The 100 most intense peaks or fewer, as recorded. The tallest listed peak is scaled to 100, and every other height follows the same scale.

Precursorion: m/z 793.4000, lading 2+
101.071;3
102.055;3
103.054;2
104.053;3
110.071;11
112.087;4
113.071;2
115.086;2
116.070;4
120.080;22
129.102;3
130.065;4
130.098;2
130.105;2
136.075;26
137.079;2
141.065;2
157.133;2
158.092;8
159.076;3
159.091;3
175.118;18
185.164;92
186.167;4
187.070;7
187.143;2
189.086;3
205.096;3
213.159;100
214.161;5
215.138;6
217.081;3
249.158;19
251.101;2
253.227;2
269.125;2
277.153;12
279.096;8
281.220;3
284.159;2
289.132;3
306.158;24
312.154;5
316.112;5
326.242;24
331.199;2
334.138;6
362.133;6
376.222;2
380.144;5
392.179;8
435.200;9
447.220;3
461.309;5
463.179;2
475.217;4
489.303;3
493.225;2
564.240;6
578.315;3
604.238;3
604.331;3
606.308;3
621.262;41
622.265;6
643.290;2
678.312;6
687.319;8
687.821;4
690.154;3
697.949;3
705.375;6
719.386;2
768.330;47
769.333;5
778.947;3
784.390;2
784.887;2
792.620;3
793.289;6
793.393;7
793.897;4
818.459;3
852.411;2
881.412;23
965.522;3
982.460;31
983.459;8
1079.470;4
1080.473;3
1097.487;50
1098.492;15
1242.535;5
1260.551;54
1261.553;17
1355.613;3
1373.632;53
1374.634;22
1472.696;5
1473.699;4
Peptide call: IVLYDTLFGEEMR
Posterior probability: 99%
Other candidates: none
Elemental formula: C72H112N16O22S; Calculated mass: 1584.7858 Da; Mass error: -0.2 ppm; Explained intensity: 91%; Bonds covered: 12 of 12; Protein's organism: Brugia malayi; Measured neutral mass: 1584.785 Da
Peak labels:
ion	m/z
b2	213.159
a2	185.164
y10	1260.551
y11	1373.632
y9	1097.487
y6	768.330
y5	621.262
y8	982.460
imm(Y)	136.075
b3	326.242
y2	306.158
y7	881.412
y11 13C	1374.634
imm(F)	120.080
internal-LY-CO	249.158
y1	175.118
y10 13C	1261.553
y9 13C	1098.492
internal-LY	277.153
y3	435.200
y1-NH3	158.092
internal-LYD	392.179
y8 13C	983.459
internal-YD	279.096
y11^2+	687.319
precursor^2+	793.393
internal-GE	187.070
internal-YDT-H2O	362.133
y5 13C	622.265
b6	705.375
internal-FGE	334.138
y11-H2O^2+	678.312
y4	564.240
internal-TL	215.138
y12	1472.696
internal-YDT	380.144
a4	461.309
y6 13C	769.333
internal-GEE	316.112
b2 13C	214.161
y10-H2O	1242.535
a2 13C	186.167
y9-H2O	1079.470
precursor^2+ 13C	793.897
y12 13C	1473.699
y11^2+ 13C	687.821
imm(R-NH3)	112.087
internal-DT	217.081
b7	818.459
y2-NH3	289.132
internal-GE-CO	159.076
b5	604.331
internal-FG	205.096
imm(M)	104.053
b4	489.303
y11-H2O	1355.613
internal-DT-CO	189.086
y5-NH3	604.238
internal-LFGE	447.220
b8	965.522
y9-H2O 13C	1080.473
imm(E)	102.055
internal-VLY	376.222
precursor-H2O^2+ 13C	784.887
internal-TL-CO	187.143
precursor-H2O^2+	784.390
internal-YD-CO	251.101
internal-LYDT	493.225
internal-FGEE	463.179
imm(Y) 13C	137.079

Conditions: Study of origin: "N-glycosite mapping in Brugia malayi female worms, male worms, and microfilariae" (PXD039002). Species: Brugia malayi. Sample conditions: material: whole worms; time: adult male; treatment: PNGase F deglycosylation in 18O water; extract: total tryptic peptides (no enrichment). Protease: trypsin. The peptides were measured on Q Exactive.